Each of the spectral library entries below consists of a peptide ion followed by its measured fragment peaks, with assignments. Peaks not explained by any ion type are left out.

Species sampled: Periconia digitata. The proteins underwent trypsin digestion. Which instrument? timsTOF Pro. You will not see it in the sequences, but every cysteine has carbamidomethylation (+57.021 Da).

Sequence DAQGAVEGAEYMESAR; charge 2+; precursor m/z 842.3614
443.197 -- 0.42 b5
514.258 -- 0.13 a6
542.252 -- 0.11 b6
653.287 -- 0.22 b7-H2O
671.296 -- 0.23 b7
749.332 -- 0.95 y14++
756.323 -- 0.68 y6
885.368 -- 0.40 y7
956.414 -- 0.46 y8
1013.427 -- 0.33 y9
1142.479 -- 1.00 y10
1222.512 -- 0.11 b12
1241.543 -- 0.78 y11
1369.596 -- 0.35 y13
Confidence in the match: 99%

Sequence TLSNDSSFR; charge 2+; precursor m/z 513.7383
215.136 -- 0.02 b2
409.215 -- 0.02 y3
496.248 -- 0.10 y4
505.231 -- 0.07 prec-NH3++
611.267 -- 0.08 y5
708.296 -- 0.04 y6-NH3
725.308 -- 0.20 y6
795.323 -- 0.03 y7-NH3
812.348 -- 1.00 y7
852.355 -- 0.02 b8
925.433 -- 0.06 y8
Confidence in the match: 99%

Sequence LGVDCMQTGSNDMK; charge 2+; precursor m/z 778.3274
385.201 -- 0.02 b4
594.247 -- 0.02 y5
651.274 -- 0.06 y6
676.278 -- 0.01 b6
752.319 -- 0.08 y7
769.324 -- 0.04 prec-H2O++
804.330 -- 0.02 b7
863.344 -- 0.01 y8-NH3
880.377 -- 0.05 y8
905.385 -- 0.01 b8
1011.411 -- 0.05 y9
1171.450 -- 0.03 y10
1278.506 -- 0.01 b12
1286.473 -- 0.03 y11
1385.517 -- 0.07 y12
1442.547 -- 0.02 y13
1443.559 -- 0.02 y13 isotope
1555.642 -- 1.00 prec
Confidence in the match: 99%

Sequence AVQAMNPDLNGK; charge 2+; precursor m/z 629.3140
299.166 -- 0.11 b3
370.200 -- 0.10 b4
440.213 -- 0.04 int NPDL
501.241 -- 0.04 b5
615.286 -- 0.11 b6
626.313 -- 0.04 y6-NH3
643.335 -- 0.92 y6
757.379 -- 0.55 y7
888.416 -- 0.89 y8
959.455 -- 1.00 y9
1054.489 -- 0.05 b10
1069.488 -- 0.60 y10-H2O
1087.512 -- 0.59 y10
Confidence in the match: 99%